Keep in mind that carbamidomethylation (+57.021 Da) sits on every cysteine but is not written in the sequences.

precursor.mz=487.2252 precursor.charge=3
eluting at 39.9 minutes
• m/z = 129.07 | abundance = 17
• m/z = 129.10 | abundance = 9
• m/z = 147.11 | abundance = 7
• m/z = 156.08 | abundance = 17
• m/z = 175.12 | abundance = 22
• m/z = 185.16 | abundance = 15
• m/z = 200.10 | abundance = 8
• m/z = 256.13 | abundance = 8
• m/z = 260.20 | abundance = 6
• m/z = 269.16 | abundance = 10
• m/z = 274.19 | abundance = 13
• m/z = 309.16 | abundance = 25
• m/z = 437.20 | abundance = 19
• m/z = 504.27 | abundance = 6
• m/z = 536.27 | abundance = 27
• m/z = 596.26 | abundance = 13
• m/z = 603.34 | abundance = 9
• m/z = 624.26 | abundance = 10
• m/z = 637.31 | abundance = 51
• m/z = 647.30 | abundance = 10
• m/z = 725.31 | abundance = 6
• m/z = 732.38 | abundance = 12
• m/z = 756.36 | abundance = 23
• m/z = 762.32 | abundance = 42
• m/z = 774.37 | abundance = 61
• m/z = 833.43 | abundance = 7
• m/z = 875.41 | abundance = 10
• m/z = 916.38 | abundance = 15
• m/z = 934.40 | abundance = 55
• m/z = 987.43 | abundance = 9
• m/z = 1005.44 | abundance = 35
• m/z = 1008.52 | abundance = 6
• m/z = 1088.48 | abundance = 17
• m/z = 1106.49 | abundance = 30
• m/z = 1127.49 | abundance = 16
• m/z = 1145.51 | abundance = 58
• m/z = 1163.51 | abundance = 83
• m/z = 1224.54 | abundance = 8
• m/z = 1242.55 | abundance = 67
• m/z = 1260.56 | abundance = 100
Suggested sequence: AGAPGTACHTVMMR
Chance of being right: 99%
Formula: C58H98N20O18S3
Calculated monoisotopic mass: 1458.6530 Da
Intensity explained: 67%
Bonds covered: 11 of 13
Precursor neutral mass: 1458.654 Da
Order not fixed by the main ion series: A1-G2
Assigned peaks: 129.07 = b2, 175.12 = y1, 200.10 = b3, 256.13 = int PGT, 437.20 = y3, 536.27 = y4, 624.26 = int PGTACH, 637.31 = y5, 756.36 = y6-H2O, 774.37 = y6, 934.40 = y7, 987.43 = y8-H2O, 1005.44 = y8, 1088.48 = y9-H2O, 1106.49 = y9, 1163.51 = y10, 1242.55 = y11-H2O, 1260.56 = y11

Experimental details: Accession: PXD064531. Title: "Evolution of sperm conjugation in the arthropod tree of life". Experimental condition: organism: Cuerna striata; material: spermatostyles (pooled from several males); extract: SDS-PAGE gel slice, in-gel tryptic digest; fraction: gel slice 3. Peptides were generated by digestion with trypsin. These spectra were measured on Orbitrap Fusion Lumos.